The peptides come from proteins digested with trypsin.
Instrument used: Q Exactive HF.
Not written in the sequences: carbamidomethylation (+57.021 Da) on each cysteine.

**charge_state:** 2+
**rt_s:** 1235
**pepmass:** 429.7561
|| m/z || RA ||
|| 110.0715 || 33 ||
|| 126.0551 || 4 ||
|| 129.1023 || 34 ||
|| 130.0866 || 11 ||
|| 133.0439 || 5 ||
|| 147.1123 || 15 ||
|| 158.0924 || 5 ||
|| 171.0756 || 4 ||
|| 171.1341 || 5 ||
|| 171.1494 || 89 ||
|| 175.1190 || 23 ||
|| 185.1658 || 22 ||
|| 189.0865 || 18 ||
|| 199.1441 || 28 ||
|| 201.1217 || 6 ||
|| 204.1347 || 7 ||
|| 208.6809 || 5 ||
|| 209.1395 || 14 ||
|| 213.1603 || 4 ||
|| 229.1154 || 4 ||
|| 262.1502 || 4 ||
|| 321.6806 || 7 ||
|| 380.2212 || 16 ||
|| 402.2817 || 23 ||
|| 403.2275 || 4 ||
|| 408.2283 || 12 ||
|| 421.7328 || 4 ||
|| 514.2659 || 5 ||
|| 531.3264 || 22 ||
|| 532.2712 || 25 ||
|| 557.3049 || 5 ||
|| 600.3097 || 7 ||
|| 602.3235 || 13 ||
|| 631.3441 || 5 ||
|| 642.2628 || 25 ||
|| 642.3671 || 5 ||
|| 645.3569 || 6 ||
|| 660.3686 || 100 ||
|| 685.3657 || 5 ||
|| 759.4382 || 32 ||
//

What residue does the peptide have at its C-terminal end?
Lysine, K.

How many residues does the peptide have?
It has 7 residues.

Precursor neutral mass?
Take the m/z, subtract 1.00728, multiply what remains by 2, and you get 857.498 Da.

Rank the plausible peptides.
VVEEVRK
Confidence in the match: 0.99

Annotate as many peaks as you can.
129.1023: y(1)-H2O, 130.0866: y(1)-NH3, 147.1123: y(1), 171.1494: a(2), 199.1441: b(2), 321.6806: y(5)-H2O++, 380.2212: y(6)++, 402.2817: y(3), 514.2659: int. EEVR, 531.3264: y(4), 660.3686: y(5), 759.4382: y(6)

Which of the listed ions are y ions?
y1, y3, y4, y5 and y6.

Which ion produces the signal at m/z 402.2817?
m/z 402.2817, ion y(3), the last 3 residues (VRK), charge 1+.

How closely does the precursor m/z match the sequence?
The m/z should be 429.7558 in theory, so the error is +0.7 ppm.

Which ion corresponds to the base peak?
Peak at m/z 660.3686, assigned y(5): the last 5 residues (EEVRK), charge 1+.